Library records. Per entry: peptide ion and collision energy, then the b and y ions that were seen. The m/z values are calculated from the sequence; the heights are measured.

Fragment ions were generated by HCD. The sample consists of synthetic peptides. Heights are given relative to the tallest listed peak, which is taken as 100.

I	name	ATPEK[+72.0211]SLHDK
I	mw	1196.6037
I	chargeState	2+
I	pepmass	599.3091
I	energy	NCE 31
147.113 : 3 (y1)
173.092 : 3 (b2)
262.140 : 1 (y2)
270.145 : 1 (b3)
300.155 : 1 (b5++)
300.161 : 1 (y5++)
399.199 : 1 (y3)
464.740 : 1 (y7++)
512.283 : 1 (y4)
513.267 : 9 (y8++)
526.256 : 1 (b9++)
563.791 : 1 (y9++)
599.304 : 100 (b5)
599.315 : 100 (y5)
686.336 : 1 (b6)
799.420 : 1 (b7)
799.431 : 1 (y6)
928.473 : 1 (y7)
1025.526 : 3 (y8)
1051.505 : 1 (b9)
END

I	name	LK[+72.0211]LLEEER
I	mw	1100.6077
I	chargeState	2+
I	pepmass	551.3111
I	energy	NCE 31
175.119 : 33 (y1)
304.162 : 32 (y2)
314.207 : 49 (b2)
338.169 : 9 (y5++)
427.292 : 13 (b3)
433.204 : 7 (y3)
494.769 : 8 (y7++)
540.376 : 1 (b4)
562.247 : 12 (y4)
669.418 : 1 (b5)
675.331 : 52 (y5)
788.415 : 100 (y6)
988.531 : 11 (y7)
END

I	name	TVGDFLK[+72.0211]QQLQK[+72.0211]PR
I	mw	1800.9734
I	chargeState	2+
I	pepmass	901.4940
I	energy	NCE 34
175.119 : 100 (y1)
201.123 : 33 (b2)
258.145 : 21 (b3)
272.172 : 78 (y2)
373.172 : 15 (b4)
472.288 : 38 (y3)
520.240 : 6 (b5)
600.346 : 62 (y4)
633.324 : 12 (b6)
713.430 : 43 (y5)
841.489 : 49 (y6)
969.548 : 94 (y7)
1169.664 : 92 (y8)
1282.748 : 36 (y9)
1429.816 : 11 (y10)
1544.843 : 9 (y11)
1601.865 : 21 (y12)
END

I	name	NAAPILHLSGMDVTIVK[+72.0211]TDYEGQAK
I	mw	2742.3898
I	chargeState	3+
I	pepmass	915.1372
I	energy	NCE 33
147.113 : 22 (y1)
186.087 : 54 (b2)
218.150 : 14 (y2)
257.124 : 50 (b3)
346.208 : 5 (y3)
403.230 : 40 (y4)
532.273 : 24 (y5)
610.808 : 10 (b12++)
695.336 : 29 (y6)
710.866 : 7 (b14++)
717.404 : 7 (b7)
810.363 : 33 (y7)
830.488 : 14 (b8)
911.411 : 100 (y8)
974.542 : 7 (b10)
1105.582 : 45 (b11)
1111.527 : 66 (y9)
1210.595 : 71 (y10)
1220.609 : 25 (b12)
1319.678 : 9 (b13)
1323.679 : 14 (y11)
1420.725 : 14 (b14)
1424.727 : 8 (y12)
1533.809 : 6 (b15)
1632.878 : 12 (b16)
END

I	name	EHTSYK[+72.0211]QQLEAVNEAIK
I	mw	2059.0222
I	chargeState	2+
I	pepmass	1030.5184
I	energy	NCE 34
147.113 : 29 (y1)
260.197 : 11 (y2)
267.109 : 100 (b2)
331.234 : 13 (y3)
368.156 : 23 (b3)
455.188 : 11 (b4)
460.277 : 14 (y4)
574.320 : 30 (y5)
673.388 : 16 (y6)
694.328 : 18 (b11++)
744.425 : 24 (y7)
818.368 : 13 (b6)
873.468 : 23 (y8)
946.427 : 18 (b7)
986.552 : 19 (y9)
1074.485 : 20 (b8)
1114.610 : 18 (y10)
1442.785 : 15 (y12)
1692.880 : 15 (y14)
END

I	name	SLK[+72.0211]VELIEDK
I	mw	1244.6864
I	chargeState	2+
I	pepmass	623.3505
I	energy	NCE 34
147.113 : 50 (y1)
201.123 : 100 (b2)
262.140 : 38 (y2)
391.182 : 40 (y3)
401.239 : 98 (b3)
504.266 : 75 (y4)
617.350 : 49 (y5)
746.393 : 82 (y6)
845.461 : 86 (y7)
1045.578 : 52 (y8)
END

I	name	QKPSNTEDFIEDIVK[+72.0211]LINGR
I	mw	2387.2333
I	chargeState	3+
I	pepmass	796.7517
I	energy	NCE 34
175.119 : 23 (y1)
232.140 : 16 (y2)
346.183 : 32 (y3)
459.267 : 59 (y4)
572.352 : 68 (y5)
702.818 : 14 (b12++)
772.468 : 100 (y6)
871.536 : 76 (y7)
984.620 : 10 (y8)
1047.474 : 24 (b9)
1099.647 : 27 (y9)
1228.690 : 32 (y10)
1289.601 : 9 (b11)
1404.628 : 10 (b12)
END